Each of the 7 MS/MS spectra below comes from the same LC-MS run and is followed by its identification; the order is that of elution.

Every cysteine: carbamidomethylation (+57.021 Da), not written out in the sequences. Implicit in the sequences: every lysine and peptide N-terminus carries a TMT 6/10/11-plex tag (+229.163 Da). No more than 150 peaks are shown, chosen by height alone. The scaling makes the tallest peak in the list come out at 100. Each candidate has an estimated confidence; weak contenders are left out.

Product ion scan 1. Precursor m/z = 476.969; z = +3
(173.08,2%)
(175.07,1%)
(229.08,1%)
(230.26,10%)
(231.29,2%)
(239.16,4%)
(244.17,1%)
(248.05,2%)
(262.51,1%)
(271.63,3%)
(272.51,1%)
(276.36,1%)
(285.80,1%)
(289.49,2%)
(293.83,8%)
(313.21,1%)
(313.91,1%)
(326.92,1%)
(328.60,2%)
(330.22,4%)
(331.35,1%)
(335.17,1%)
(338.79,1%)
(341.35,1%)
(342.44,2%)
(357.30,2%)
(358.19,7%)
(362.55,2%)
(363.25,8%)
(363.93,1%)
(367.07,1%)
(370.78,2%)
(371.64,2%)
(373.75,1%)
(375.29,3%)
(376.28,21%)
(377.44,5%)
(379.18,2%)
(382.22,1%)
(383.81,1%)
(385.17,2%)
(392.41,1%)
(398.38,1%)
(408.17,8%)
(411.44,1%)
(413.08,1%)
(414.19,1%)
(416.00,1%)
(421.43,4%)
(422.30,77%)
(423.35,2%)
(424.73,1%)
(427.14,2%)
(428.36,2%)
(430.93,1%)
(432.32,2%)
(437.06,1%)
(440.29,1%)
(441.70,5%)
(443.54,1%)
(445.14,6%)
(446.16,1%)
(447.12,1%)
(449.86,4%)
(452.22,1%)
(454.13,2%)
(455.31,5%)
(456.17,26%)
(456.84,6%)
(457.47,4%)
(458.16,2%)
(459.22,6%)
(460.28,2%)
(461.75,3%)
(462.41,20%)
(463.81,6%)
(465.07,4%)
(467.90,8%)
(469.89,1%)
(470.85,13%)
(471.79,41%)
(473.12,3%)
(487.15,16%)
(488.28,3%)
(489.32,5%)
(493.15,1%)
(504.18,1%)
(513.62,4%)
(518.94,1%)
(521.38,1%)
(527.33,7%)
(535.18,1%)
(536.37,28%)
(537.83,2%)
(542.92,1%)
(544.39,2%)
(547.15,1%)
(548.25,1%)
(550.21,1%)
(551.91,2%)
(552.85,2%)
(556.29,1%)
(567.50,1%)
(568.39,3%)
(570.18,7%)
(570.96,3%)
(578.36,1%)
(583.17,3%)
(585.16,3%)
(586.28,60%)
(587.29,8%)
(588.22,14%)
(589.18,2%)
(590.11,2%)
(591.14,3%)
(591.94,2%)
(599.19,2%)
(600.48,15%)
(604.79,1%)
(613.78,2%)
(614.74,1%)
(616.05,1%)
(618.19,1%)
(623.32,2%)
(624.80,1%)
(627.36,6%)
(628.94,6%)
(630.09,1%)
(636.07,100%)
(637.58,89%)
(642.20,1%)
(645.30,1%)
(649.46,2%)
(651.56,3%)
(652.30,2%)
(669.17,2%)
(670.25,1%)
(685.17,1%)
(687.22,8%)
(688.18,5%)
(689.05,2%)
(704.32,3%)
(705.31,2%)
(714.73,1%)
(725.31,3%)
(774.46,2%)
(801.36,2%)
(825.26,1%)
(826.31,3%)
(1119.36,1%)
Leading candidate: QETVRPLK 0.99
PTMs: only the fixed ones
Formula: C58[13C]8H115N15[15N]2O17
Calculated mass: 1427.8866 Da
Bonds covered: 7 of 7
Species: Paratrimastix pyriformis
Fragment annotation:
m/z 376.28: y1
m/z 489.32: y2
m/z 586.28: y3
m/z 471.79: y6^2
m/z 536.37: y7^2
m/z 487.15: b2
m/z 588.22: b3
m/z 687.22: b4
m/z 422.30: b5^2
m/z 570.18: b3-H2O
m/z 330.22: a1
m/z 459.22: a2
m/z 377.44: y1 M+1
m/z 488.28: b2 M+1
m/z 587.29: y3 M+1
m/z 589.18: b3 M+1
m/z 688.18: b4 M+1

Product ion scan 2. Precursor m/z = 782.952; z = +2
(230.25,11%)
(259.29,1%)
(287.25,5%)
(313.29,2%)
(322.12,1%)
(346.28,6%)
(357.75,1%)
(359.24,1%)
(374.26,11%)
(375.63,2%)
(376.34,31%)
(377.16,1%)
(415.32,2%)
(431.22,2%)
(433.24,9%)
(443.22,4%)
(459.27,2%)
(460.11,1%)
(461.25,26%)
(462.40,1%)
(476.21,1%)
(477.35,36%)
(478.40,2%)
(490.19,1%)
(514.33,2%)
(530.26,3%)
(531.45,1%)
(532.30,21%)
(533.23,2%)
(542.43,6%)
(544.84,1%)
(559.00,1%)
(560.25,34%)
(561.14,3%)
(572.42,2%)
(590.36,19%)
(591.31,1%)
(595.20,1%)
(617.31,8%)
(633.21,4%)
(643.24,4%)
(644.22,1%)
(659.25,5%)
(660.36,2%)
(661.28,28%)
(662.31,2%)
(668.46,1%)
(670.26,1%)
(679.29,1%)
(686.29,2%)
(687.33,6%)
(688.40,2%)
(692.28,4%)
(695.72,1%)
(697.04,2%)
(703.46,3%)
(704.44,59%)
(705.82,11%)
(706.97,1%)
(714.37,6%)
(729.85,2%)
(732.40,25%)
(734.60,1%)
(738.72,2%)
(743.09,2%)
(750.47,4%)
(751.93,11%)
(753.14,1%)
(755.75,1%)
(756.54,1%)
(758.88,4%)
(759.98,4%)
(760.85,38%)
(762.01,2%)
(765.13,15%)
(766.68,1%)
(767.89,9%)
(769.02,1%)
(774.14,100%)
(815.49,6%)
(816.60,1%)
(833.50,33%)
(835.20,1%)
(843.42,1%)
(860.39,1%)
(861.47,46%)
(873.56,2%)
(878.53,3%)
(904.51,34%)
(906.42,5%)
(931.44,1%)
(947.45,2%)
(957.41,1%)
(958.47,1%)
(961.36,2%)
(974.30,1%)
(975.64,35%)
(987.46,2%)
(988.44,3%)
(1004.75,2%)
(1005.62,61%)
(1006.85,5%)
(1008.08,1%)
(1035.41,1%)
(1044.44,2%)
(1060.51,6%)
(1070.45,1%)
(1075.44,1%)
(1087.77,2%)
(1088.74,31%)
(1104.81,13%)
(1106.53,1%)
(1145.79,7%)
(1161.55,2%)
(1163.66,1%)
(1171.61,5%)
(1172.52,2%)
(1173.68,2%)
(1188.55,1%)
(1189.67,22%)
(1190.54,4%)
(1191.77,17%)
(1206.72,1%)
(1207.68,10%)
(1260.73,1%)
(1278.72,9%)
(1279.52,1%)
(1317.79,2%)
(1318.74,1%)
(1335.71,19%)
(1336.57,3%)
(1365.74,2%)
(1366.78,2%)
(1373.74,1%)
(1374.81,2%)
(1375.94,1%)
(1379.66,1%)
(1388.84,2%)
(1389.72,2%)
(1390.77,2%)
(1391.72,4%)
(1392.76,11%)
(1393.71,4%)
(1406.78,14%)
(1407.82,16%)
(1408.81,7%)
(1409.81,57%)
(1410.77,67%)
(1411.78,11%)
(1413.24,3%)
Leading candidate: GSSVTAENLTK 0.99
PTMs: only the fixed ones
Formula: C61[13C]8H119N15[15N]2O23
Calculated mass: 1563.8874 Da
Bonds covered: 10 of 10
Species: Paratrimastix pyriformis
Fragment annotation:
m/z 376.34: y1
m/z 477.35: y2
m/z 590.36: y3
m/z 704.44: y4
m/z 833.50: y5
m/z 904.51: y6
m/z 1005.62: y7
m/z 1104.81: y8
m/z 1191.77: y9
m/z 1278.72: y10
m/z 287.25: b1
m/z 374.26: b2
m/z 461.25: b3
m/z 560.25: b4
m/z 661.28: b5
m/z 732.40: b6
m/z 861.47: b7
m/z 975.64: b8
m/z 1088.74: b9
m/z 1189.67: b10
m/z 815.49: y5-H2O
m/z 443.22: b3-H2O
m/z 542.43: b4-H2O
m/z 714.37: b6-H2O
m/z 1171.61: b10-H2O
m/z 346.28: a2
m/z 433.24: a3
m/z 532.30: a4
m/z 774.14: parent-H2O^2
m/z 377.16: y1 M+1
m/z 462.40: b3 M+1
m/z 478.40: y2 M+1
m/z 561.14: b4 M+1
m/z 591.31: y3 M+1
m/z 662.31: b5 M+1
m/z 816.60: y5-H2O M+1
m/z 1172.52: b10-H2O M+1
m/z 1190.54: b10 M+1
m/z 1279.52: y10 M+1

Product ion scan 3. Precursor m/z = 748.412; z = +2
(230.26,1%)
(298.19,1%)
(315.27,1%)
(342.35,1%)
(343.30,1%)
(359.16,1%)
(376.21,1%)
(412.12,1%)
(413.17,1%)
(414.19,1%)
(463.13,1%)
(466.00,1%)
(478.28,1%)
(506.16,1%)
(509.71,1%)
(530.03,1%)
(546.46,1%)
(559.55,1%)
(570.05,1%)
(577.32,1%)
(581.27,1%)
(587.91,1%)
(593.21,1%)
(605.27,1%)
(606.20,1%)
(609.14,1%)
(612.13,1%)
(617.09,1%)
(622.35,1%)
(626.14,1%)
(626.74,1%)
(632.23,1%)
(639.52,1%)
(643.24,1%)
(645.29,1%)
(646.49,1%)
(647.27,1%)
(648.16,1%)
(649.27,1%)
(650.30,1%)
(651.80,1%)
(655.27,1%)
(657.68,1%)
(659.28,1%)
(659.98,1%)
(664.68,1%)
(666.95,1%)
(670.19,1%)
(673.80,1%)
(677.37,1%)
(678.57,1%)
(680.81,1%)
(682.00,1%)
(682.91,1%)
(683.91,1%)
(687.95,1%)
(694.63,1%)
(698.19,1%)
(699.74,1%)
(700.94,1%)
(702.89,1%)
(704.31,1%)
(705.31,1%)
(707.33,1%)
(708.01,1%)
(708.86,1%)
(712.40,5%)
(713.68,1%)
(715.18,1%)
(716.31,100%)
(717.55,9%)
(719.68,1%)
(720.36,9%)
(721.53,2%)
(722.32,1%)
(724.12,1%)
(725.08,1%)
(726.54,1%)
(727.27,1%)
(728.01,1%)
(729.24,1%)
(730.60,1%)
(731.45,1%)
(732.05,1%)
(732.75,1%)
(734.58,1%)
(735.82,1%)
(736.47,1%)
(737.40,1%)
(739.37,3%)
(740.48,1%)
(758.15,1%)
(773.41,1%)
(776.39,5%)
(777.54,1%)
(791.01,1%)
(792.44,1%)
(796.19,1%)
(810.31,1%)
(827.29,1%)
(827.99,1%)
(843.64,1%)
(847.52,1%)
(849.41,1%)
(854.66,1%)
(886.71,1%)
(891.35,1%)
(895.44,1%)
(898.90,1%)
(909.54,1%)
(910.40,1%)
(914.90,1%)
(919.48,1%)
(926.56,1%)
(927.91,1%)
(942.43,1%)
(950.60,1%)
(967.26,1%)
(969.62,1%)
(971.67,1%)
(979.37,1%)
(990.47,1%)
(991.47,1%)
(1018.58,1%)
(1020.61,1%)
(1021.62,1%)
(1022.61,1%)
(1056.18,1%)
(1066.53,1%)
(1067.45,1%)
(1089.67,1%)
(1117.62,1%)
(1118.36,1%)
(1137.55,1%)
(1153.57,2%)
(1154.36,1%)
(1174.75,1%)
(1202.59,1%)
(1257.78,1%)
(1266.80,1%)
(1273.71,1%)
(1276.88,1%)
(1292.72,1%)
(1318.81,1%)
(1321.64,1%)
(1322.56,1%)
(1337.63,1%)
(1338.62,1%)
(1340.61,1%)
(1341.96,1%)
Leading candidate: LYVDAQVVGM(ox)R 0.90
PTMs: oxidation on M10
Formula: C63[13C]4H111N16[15N]O19S
Calculated mass: 1494.8067 Da
Bonds covered: 1 of 10
Species: Paratrimastix pyriformis
Fragment annotation:
m/z 776.39: y7
m/z 720.36: b4
m/z 739.37: parent-H2O^2
m/z 721.53: b4 M+1
m/z 777.54: y7 M+1

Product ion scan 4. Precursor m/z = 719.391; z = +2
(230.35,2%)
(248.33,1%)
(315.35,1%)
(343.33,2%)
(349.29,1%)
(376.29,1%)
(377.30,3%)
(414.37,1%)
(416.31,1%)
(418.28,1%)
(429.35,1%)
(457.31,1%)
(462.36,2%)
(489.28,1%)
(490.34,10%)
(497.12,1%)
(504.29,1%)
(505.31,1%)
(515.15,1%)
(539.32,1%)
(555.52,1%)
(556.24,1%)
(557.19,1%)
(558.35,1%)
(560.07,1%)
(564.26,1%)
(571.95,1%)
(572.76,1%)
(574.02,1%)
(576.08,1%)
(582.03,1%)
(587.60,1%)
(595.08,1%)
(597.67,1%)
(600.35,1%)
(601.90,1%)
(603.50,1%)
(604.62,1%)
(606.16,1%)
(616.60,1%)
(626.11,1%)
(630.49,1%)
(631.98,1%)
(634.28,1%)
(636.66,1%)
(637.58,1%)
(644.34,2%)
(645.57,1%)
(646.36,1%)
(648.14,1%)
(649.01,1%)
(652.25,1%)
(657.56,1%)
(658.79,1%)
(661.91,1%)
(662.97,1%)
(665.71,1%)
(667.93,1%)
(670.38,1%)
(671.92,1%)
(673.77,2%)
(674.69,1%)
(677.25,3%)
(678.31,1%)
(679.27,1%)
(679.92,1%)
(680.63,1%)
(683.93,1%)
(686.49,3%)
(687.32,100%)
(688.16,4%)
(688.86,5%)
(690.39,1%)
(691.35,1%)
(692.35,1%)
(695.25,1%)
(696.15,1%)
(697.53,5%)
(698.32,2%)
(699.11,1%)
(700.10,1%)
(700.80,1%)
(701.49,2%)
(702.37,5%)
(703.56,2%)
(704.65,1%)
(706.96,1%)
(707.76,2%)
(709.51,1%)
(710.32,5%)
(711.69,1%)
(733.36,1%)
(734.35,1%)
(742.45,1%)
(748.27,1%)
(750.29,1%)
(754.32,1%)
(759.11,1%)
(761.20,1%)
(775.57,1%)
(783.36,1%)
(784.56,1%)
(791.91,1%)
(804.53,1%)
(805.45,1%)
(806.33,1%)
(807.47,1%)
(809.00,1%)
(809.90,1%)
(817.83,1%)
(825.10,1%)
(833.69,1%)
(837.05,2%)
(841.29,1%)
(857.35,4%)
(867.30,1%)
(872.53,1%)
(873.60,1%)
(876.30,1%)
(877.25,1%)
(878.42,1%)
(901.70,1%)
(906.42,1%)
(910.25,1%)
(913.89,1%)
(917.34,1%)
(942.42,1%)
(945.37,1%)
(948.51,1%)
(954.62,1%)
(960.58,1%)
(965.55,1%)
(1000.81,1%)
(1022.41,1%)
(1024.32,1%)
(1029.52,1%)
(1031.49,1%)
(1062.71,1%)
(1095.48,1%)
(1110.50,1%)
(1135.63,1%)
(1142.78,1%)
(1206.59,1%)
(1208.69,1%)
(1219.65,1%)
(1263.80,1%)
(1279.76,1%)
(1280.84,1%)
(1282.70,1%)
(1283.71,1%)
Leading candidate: LAM(ox)AEGFGIAGR 0.90
PTMs: oxidation on M3
Formula: C60[13C]4H105N16[15N]O18S
Calculated mass: 1436.7649 Da
Bonds covered: 1 of 11
Species: Paratrimastix pyriformis
Fragment annotation:
m/z 677.25: y7
m/z 710.32: parent-H2O^2
m/z 678.31: y7 M+1

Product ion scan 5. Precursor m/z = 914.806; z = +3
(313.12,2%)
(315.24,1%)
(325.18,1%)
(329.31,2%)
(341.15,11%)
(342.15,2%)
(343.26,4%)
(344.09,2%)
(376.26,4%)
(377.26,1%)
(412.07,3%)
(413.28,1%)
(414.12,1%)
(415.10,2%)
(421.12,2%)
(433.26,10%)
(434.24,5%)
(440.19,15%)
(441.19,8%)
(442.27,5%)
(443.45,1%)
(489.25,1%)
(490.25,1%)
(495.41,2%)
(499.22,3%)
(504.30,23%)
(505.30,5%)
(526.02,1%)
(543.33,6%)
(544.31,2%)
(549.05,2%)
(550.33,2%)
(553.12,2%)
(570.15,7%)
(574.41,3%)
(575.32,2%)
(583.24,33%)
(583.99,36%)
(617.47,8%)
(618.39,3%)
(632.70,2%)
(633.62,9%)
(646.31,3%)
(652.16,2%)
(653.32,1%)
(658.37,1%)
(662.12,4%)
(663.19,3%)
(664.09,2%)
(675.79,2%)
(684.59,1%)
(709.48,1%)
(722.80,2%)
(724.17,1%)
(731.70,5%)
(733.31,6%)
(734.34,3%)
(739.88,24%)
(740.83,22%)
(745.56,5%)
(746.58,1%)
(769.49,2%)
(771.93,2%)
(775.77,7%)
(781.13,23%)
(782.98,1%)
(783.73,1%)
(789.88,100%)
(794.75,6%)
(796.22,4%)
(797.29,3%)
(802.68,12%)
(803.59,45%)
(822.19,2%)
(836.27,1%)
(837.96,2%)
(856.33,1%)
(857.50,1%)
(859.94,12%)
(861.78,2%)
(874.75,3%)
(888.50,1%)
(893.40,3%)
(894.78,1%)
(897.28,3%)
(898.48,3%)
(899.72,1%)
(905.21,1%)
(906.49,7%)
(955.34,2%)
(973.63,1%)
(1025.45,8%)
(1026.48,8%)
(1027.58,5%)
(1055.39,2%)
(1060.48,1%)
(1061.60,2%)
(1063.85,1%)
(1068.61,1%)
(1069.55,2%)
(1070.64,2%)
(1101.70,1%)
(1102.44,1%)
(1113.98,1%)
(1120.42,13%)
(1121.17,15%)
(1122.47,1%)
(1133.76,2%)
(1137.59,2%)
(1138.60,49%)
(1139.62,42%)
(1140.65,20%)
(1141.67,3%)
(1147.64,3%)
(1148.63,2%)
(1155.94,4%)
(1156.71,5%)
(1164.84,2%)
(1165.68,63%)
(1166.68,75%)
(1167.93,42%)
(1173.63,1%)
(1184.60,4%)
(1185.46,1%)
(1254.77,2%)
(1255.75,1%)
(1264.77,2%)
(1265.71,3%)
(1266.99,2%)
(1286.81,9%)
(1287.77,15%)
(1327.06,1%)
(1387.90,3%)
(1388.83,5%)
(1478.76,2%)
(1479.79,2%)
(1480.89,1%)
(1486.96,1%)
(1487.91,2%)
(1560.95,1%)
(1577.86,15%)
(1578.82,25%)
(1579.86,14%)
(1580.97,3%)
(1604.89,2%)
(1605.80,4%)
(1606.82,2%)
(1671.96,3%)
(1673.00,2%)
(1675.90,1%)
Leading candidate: VCYGSTQLPNEVPYCQIAGK 0.99
PTMs: only the fixed ones
Formula: C115[13C]8H194N28[15N]2O36S2
Calculated mass: 2741.3923 Da
Bonds covered: 10 of 19
Species: Paratrimastix pyriformis
Fragment annotation:
m/z 376.26: y1
m/z 433.26: y2
m/z 504.30: y3
m/z 617.47: y4
m/z 1165.68: y8
m/z 583.24: y8^2
m/z 1264.77: y9
m/z 1604.89: y12
m/z 802.68: y12^2
m/z 859.94: y13^2
m/z 329.31: b1
m/z 1025.45: b7
m/z 1138.60: b8
m/z 1478.76: b11
m/z 739.88: b11^2
m/z 1577.86: b12
m/z 789.88: b12^2
m/z 837.96: b13^2
m/z 1147.64: y8-H2O
m/z 1120.42: b17^2 or b8-H2O
m/z 377.26: y1 M+1
m/z 505.30: y3 M+1
m/z 618.39: y4 M+1
m/z 1139.62: b8 M+1
m/z 1148.63: y8-H2O M+1
m/z 1479.79: b11 M+1

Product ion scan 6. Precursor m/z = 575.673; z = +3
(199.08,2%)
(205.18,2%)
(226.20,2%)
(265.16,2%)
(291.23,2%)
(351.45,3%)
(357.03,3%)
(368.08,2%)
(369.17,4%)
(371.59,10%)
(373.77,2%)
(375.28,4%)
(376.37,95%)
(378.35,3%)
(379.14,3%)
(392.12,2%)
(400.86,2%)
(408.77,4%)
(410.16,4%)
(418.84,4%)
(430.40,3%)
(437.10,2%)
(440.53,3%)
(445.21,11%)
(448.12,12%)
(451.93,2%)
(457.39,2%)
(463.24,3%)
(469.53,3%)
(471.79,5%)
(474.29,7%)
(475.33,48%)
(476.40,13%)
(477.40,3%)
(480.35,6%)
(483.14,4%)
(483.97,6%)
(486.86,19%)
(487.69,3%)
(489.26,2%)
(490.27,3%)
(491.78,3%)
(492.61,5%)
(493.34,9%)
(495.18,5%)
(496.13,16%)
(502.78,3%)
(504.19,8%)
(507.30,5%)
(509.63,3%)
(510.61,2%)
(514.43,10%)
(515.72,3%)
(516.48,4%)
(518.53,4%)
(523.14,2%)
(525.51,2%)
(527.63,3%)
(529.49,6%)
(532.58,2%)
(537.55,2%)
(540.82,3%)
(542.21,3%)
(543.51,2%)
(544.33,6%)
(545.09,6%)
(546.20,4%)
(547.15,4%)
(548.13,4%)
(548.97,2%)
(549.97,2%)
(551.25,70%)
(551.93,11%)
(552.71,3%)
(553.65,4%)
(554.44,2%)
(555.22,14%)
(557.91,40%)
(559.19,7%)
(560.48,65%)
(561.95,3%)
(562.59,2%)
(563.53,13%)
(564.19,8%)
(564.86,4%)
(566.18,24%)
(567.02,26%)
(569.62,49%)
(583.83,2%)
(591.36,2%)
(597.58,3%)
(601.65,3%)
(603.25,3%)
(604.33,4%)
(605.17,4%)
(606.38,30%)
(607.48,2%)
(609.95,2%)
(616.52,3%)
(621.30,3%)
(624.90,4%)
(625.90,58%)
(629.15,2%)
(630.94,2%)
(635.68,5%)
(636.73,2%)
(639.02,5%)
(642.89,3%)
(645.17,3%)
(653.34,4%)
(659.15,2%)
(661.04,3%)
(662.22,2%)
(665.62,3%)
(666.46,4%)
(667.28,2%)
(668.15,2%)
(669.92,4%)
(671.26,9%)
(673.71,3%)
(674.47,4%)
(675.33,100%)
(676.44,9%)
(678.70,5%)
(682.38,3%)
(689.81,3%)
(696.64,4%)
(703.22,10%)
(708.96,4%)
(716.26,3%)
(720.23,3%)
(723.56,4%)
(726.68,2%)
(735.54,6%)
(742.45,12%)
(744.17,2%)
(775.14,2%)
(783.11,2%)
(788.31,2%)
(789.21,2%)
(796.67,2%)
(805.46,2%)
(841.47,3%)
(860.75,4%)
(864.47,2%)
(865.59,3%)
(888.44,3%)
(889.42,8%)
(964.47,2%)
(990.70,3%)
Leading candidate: IASVAAFTEMVK 0.99
PTMs: only the fixed ones
Formula: C73[13C]8H135N15[15N]2O21S
Calculated mass: 1723.9948 Da
Bonds covered: 7 of 11
Species: Paratrimastix pyriformis
Fragment annotation:
m/z 376.37: y1
m/z 475.33: y2
m/z 606.38: y3
m/z 563.53: y8^2
m/z 742.45: b6
m/z 371.59: b6^2
m/z 445.21: b7^2
m/z 496.13: b8^2
m/z 560.48: b9^2
m/z 625.90: b10^2
m/z 675.33: b11^2
m/z 486.86: b8-H2O^2
m/z 551.25: b9-H2O^2
m/z 569.62: parent-H2O^3
m/z 476.40: y2 M+1
m/z 607.48: y3 M+1

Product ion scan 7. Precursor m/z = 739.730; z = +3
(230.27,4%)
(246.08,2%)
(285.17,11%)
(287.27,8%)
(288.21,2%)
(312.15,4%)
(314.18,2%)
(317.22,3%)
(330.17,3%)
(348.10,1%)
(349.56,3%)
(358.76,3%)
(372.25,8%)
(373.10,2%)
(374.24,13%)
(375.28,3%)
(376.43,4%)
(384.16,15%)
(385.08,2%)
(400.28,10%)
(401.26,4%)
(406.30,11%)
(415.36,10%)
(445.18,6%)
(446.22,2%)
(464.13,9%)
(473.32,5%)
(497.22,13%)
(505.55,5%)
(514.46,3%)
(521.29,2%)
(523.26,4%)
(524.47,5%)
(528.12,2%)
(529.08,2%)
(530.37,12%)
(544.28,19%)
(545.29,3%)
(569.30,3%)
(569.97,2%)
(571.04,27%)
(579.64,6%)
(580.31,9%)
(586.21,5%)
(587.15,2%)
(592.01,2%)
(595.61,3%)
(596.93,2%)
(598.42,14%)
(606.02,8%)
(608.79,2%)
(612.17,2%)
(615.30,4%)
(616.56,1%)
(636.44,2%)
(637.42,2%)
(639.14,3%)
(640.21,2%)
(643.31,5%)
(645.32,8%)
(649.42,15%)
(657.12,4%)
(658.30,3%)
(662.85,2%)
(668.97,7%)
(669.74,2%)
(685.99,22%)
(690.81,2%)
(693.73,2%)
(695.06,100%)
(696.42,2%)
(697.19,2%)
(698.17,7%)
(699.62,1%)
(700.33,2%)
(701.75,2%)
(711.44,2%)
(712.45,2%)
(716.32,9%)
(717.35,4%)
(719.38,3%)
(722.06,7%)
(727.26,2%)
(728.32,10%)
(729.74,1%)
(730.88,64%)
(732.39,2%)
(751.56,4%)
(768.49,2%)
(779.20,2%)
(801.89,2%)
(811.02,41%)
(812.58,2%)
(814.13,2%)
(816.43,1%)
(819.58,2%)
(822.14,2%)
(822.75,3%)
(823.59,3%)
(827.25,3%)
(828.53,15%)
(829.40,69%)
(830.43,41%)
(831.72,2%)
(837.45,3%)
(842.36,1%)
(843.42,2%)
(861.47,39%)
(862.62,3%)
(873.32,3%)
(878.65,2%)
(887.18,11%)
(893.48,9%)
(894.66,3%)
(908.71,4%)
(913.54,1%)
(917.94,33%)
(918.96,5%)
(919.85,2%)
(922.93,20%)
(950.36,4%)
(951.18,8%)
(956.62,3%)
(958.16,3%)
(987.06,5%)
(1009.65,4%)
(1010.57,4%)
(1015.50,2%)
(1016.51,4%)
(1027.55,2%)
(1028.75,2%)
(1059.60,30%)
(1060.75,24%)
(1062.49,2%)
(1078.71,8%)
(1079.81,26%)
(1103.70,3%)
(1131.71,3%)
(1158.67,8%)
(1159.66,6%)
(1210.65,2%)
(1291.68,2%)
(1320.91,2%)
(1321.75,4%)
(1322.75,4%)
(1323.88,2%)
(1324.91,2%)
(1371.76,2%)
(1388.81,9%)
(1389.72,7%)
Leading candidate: GAAWTIPTMPTMSVVAGAAR 0.99
PTMs: only the fixed ones
Formula: C95[13C]4H162N25[15N]O27S2
Calculated mass: 2216.1649 Da
Bonds covered: 13 of 19
Species: Paratrimastix pyriformis
Fragment annotation:
m/z 246.08: y2
m/z 317.22: y3
m/z 374.24: y4
m/z 445.18: y5
m/z 544.28: y6
m/z 643.31: y7
m/z 861.47: y9
m/z 1059.60: y11
m/z 530.37: y11^2
m/z 1291.68: y13
m/z 1388.81: y14
m/z 695.06: y14^2
m/z 751.56: y15^2
m/z 287.27: b1
m/z 615.30: b4
m/z 716.32: b5
m/z 829.40: b6
m/z 415.36: b6^2
m/z 1158.67: b9
m/z 837.45: b14^2
m/z 887.18: b15^2
m/z 922.93: b16^2
m/z 843.42: y9-H2O
m/z 685.99: y14-H2O^2
m/z 828.53: b14-H2O^2
m/z 375.28: y4 M+1
m/z 446.22: y5 M+1
m/z 545.29: y6 M+1
m/z 717.35: b5 M+1
m/z 830.43: b6 M+1
m/z 862.62: y9 M+1
m/z 1060.75: y11 M+1
m/z 1159.66: b9 M+1
m/z 1389.72: y14 M+1

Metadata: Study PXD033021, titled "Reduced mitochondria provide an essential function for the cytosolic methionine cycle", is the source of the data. Species of origin: Paratrimastix pyriformis. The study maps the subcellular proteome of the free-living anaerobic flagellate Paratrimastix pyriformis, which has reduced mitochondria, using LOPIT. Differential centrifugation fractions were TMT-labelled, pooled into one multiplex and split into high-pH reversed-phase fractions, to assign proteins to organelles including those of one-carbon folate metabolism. The sample: material: cells; tmt channels: differential centrifugation subcellular fractions (LOPIT). Enzyme used for proteolysis: trypsin. Instrument: Orbitrap Fusion; fragmentation: CID. Low-resolution MS/MS; allow 0.5 m/z on fragment masses.